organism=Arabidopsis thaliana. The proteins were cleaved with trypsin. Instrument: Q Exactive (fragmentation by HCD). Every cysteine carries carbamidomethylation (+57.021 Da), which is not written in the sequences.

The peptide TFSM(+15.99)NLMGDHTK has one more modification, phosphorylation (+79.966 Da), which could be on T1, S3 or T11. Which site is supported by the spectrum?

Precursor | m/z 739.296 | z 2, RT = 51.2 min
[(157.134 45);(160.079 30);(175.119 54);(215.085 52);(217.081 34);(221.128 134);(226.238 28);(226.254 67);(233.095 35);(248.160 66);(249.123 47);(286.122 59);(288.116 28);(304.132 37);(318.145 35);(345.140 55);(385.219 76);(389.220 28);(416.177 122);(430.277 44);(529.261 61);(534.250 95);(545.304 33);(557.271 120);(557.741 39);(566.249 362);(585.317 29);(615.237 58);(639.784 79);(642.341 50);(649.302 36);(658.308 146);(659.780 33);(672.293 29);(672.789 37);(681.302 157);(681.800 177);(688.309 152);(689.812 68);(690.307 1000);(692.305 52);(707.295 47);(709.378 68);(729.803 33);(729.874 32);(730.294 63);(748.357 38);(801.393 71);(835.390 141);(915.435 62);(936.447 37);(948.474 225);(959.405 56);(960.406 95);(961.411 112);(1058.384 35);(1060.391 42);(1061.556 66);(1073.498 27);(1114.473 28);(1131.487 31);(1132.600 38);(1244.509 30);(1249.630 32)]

Checked against b2 at 249.123 and y10(2+) at 615.237: S3 fits, no fit for T1. Compatible with y3 at 385.219, y5 at 557.271 and y6 at 688.309: S3. Not compatible: T11. The answer is S3, corresponding to TFS(+79.97)M(+15.99)NLMGDHTK.

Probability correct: 99%
Annotated peaks:
| m/z | ion |
|---|---|
| 221.128 | a2 |
| 248.160 | y2 |
| 249.123 | b2 |
| 318.145 | b3-H3PO4 |
| 385.219 | y3 |
| 557.271 | y5 |
| 566.249 | y10-H3PO4(2+) |
| 615.237 | y10(2+) |
| 639.784 | y11-H3PO4(2+) |
| 688.309 | y6 |
| 690.307 | parent-H3PO4(2+) |
| 692.305 | b6-H3PO4 |
| 707.295 | parent-CH4SO(2+) |
| 730.294 | parent-H2O(2+) |
| 801.393 | y7 |
| 915.435 | y8 |
| 1131.487 | y10-H3PO4 |